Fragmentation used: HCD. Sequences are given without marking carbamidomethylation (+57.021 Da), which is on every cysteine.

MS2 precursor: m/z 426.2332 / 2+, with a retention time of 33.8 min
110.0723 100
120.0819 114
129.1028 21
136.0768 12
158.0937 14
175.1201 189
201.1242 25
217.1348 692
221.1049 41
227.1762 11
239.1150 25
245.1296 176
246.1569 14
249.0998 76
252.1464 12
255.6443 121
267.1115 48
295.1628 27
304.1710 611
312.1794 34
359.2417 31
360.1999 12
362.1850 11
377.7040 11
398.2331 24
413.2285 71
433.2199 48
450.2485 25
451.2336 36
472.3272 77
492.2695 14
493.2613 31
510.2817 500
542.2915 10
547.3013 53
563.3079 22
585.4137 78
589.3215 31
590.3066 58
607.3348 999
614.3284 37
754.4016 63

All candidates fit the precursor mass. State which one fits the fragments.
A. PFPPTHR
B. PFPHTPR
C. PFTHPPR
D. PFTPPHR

Option A: PFPPTHR.

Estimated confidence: 0.99
Interpreted peaks: 607.3348 = y5 | 217.1348 = a2 | 304.1710 = y5++ | 510.2817 = y4 | 175.1201 = y1 | 245.1296 = b2 | 255.6443 = y4++ | 120.0819 = immonium F | 110.0723 = immonium H | 413.2285 = y3 | 754.4016 = y6 | 590.3066 = y5-NH3 | 433.2199 = int PPTH | 221.1049 = int TH-H2O | 312.1794 = y2 | 589.3215 = y5-H2O | 295.1628 = y5-H2O++ | 239.1150 = int TH | 158.0937 = y1-NH3 | 492.2695 = y4-H2O | 377.7040 = y6++